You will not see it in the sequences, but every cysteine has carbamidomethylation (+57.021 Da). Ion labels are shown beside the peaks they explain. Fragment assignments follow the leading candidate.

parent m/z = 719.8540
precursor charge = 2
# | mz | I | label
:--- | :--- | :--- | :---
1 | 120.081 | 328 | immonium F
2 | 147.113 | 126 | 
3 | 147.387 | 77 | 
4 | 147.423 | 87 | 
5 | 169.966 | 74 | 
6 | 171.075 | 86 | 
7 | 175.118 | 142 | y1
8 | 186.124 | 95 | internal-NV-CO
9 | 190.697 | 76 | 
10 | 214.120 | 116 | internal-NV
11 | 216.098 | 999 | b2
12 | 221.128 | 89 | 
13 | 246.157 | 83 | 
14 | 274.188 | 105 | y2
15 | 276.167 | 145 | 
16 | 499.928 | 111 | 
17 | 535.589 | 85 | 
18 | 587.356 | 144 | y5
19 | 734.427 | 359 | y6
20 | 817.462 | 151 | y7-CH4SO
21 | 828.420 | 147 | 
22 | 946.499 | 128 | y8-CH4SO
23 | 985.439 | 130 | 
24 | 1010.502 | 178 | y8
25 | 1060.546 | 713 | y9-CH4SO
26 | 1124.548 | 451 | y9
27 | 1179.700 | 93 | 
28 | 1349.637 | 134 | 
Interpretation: TNVNEM(+15.99)FAEIVR
Chance of being right: 0.99
Modifications: oxidation on M6
Monoisotopic mass: 1437.6922 Da
Matched intensity: 72%
Backbone bonds with an ion: 7 of 11
Observed mass: 1437.693 Da
Order not shown by the fragments: T1-N2, E5-M6, A8-I10

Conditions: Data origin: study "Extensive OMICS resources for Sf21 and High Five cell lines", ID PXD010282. The study covers Spodoptera frugiperda and Trichoplusia ni. Conditions of this sample: strain: High Five; material: cells; extract: tryptic peptides, high pH reversed-phase prefractionated; method: MaxQuant Andromeda peak list, HCD FTMS. The protein sample was treated with trypsin for digestion. Fragment peaks have been charge-reduced to 1+ wherever their charge could be determined.